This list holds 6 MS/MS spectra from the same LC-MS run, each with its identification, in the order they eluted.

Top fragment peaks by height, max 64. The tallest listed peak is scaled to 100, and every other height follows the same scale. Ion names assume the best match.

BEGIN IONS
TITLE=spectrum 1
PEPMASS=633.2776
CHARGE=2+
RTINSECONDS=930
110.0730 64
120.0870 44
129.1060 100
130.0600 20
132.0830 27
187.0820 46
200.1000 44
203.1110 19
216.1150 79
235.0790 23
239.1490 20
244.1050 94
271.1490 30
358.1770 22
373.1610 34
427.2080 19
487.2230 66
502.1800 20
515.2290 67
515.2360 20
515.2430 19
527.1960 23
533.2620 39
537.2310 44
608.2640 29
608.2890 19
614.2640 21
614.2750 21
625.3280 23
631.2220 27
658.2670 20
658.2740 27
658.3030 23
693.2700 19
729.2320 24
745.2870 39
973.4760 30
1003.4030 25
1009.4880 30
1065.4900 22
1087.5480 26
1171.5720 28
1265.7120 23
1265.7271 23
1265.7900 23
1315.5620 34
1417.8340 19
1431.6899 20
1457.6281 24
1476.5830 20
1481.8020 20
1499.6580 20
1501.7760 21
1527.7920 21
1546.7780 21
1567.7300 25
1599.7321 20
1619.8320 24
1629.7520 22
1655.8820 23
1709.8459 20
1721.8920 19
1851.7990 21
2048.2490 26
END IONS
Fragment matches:
216.1150  a2
244.1050  b2
537.2310  y5
608.2640  y6
658.2740  b6
Hits:
* GWEEGVAQM[Oxidation]SVG: good, 90%
Mods: oxidation on M9
Monoisotopic mass: 1264.5394 Da
Taxon: Homo sapiens

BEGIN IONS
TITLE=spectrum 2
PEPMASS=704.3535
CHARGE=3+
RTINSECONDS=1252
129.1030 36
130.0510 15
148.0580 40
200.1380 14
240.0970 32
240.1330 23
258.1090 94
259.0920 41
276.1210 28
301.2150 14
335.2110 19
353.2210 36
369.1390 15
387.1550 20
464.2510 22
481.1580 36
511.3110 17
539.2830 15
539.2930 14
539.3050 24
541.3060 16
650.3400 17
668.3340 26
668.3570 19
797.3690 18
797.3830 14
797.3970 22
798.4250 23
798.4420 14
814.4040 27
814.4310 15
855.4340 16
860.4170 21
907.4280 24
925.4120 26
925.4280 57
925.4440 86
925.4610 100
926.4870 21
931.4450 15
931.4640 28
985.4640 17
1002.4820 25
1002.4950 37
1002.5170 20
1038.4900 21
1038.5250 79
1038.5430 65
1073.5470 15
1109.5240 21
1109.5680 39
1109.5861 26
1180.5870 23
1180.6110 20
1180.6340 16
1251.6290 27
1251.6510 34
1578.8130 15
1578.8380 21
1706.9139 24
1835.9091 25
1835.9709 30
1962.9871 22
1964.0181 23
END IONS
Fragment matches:
130.0510  y1-18
148.0580  y1
200.1380  int. AK
240.1330  b2
258.1090  y2-18
259.0920  y2-17
276.1210  y2
335.2110  b3-18
353.2210  b3
387.1550  y3-18
539.2930  b4
650.3400  b5-18
668.3340  b5
797.3830  b6
860.4170  y7
907.4280  b7-18
925.4440  b7
931.4450  y8
985.4640  y9-17
1002.4820  y9
1038.5250  b8
1109.5680  b9
1180.6110  b10
1251.6290  b11
1578.8380  b14
1706.9139  b15
1835.9091  b16
1964.0181  b17
Hits:
* [Gln->pyro-Glu]-QKLWEEQLAAAKAQQEQE: firm, 99%
Mods: cyclisation to pyroglutamate on the N-terminus
Monoisotopic mass: 2110.0331 Da
Taxon: Homo sapiens

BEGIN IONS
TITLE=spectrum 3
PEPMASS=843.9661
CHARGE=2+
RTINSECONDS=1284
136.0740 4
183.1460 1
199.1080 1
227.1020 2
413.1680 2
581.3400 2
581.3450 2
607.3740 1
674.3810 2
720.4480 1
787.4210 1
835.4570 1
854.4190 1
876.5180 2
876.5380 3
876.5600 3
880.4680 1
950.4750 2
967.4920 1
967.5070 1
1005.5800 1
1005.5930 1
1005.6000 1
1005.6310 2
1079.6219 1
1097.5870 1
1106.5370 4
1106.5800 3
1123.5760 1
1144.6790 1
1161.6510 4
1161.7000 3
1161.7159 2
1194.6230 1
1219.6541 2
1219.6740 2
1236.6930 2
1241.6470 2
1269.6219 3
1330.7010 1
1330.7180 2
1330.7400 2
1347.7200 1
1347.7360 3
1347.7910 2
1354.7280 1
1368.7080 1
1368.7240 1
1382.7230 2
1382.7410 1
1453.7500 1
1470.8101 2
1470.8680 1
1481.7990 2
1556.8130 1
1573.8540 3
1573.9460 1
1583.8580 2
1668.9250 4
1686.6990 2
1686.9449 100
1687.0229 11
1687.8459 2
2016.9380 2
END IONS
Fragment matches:
136.0740  immonium Y
183.1460  a2
581.3400  y10^2
674.3810  y12^2
720.4480  y6
787.4210  y14^2
835.4570  parent-17^2
876.5380  y8
950.4750  b9-17
967.4920  b9
1005.5800  y9
1144.6790  y10-17
1161.6510  y10
1219.6541  b11-17
1236.6930  b11
1330.7180  y12-17
1347.7360  y12
1382.7230  b12-17
1481.7990  b13-17
1556.8130  y14-17
1573.8540  y14
Hits:
* IPEADREGVIRYVIG: firm, 99%
Mods: none
Monoisotopic mass: 1685.9101 Da
Taxon: Homo sapiens

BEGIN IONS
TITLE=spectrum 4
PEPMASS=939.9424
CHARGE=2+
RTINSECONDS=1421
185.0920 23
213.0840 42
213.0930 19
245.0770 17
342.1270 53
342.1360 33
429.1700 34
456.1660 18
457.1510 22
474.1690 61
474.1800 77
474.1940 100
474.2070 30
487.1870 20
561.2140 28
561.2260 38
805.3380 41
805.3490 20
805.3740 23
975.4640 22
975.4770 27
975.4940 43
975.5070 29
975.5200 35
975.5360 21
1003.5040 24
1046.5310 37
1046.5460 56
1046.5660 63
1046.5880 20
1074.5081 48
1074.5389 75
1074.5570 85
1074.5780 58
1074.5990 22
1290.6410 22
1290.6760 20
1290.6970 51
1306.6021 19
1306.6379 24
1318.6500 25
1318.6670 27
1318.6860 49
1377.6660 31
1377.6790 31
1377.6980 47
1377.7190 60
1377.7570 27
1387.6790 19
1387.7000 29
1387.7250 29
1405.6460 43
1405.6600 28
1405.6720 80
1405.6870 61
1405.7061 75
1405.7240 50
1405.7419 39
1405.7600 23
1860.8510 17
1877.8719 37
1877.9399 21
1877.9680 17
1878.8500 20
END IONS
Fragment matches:
245.0770  y2-17
456.1660  y4-18
457.1510  y4-17
474.1800  y4
561.2140  y5
805.3380  y7
975.5070  a9
1003.5040  b9
1046.5460  a10
1074.5389  b10
1318.6670  b12
1377.6980  a13
1387.6790  b13-18
1405.6870  b13
Hits:
* VPLGEMRGYAPFSPDEN: good, 90%
Mods: none
Monoisotopic mass: 1877.8618 Da
Taxon: Homo sapiens

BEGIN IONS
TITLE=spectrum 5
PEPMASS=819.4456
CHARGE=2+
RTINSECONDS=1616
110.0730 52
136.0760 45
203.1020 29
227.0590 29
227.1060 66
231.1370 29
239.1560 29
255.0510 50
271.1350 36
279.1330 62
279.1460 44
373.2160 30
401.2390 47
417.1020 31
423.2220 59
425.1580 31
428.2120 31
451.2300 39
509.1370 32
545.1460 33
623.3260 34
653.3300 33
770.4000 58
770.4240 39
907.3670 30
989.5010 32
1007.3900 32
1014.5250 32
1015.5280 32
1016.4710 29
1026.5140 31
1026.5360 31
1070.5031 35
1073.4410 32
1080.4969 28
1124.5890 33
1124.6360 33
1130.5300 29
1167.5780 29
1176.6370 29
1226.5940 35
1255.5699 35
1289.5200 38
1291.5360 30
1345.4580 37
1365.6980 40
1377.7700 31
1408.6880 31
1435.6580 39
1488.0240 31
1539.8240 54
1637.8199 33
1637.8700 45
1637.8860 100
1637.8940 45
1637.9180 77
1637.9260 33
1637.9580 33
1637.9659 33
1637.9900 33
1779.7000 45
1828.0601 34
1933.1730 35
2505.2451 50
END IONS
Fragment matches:
423.2220  b4
770.4000  b7
1015.5280  y9
1124.5890  b10
1637.8860  parent
Hits:
* PPEVTVFPKEPVELG: good, 90%
Mods: none
Monoisotopic mass: 1636.8712 Da
Taxon: Homo sapiens

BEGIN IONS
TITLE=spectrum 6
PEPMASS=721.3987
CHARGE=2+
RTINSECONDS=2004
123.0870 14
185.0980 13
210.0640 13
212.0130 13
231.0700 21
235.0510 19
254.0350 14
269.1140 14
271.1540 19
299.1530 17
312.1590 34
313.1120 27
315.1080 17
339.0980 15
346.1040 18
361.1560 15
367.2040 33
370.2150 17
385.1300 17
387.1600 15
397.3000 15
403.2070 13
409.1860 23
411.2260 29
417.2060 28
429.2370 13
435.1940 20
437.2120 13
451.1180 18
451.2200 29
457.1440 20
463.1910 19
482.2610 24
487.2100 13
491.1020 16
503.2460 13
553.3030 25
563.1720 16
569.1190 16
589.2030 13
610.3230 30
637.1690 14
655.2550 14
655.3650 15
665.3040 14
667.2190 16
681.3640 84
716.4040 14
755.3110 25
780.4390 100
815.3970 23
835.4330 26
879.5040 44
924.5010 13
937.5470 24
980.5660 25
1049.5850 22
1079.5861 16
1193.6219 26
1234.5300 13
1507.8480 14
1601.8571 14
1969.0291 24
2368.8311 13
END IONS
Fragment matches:
312.1590  b3
411.2260  b4
482.2610  b5
553.3030  b6
610.3230  b7
681.3640  b8
780.4390  b9
879.5040  b10
980.5660  b11
1049.5850  b12-18
1193.6219  b14-18
Hits:
* DPVVAAGAVVTSSGIV: firm, 99%
Mods: none
Monoisotopic mass: 1440.7824 Da
Taxon: Homo sapiens

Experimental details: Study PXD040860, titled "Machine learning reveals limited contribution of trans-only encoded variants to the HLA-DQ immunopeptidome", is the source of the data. Taxon: Homo sapiens. Sample conditions: run type: fraction series; strain: IHW09090; material: HLA-homozygous B lymphoblastoid cells; medium: RPMI with 15% fetal bovine serum and sodium pyruvate; extract: HLA-DQ-bound peptides (SPVL3 antibody affinity eluate); fraction: RP-HPLC fraction 22. Enzyme field: none; sample not digested. The mass spectrometer was TripleTOF 5600.